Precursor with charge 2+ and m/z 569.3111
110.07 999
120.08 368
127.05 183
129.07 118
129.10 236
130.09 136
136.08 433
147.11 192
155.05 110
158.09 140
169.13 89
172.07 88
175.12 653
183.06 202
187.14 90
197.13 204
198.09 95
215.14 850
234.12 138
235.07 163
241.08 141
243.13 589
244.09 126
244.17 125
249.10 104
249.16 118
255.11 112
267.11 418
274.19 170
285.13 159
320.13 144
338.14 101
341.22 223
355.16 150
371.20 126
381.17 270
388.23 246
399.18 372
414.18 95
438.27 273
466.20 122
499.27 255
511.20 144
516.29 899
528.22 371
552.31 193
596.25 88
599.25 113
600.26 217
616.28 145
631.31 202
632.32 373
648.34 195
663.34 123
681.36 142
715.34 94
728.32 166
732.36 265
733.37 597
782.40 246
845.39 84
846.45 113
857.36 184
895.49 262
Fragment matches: 129.10 y1-H2O+; 130.09 y1-NH3+; 147.11 y1+; 215.14 a2+; 243.13 b2+; 244.09 internal-EGG; 244.17 y2+; 341.22 y3+; 438.27 y4+; 552.31 y6+; 663.34 y7-H2O+; 681.36 y7+; 782.40 y8+; 895.49 y9+
Candidate peptides:
1) LELTEGGPPPK, probability 99%
Modifications: none
Formula: C51H84N12O17
Calculated monoisotopic mass: 1136.6077 Da
Precursor mass error: -0.1 ppm
Intensity explained: 25%
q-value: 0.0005

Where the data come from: The study covers Spodoptera frugiperda and Trichoplusia ni. The sample: strain: Sf21; material: cells; extract: tryptic peptides, high pH reversed-phase prefractionated; method: MaxQuant Andromeda peak list, HCD FTMS. Enzymatic digestion was performed using trypsin. Charge deconvolution was applied to those fragments whose charge was readable.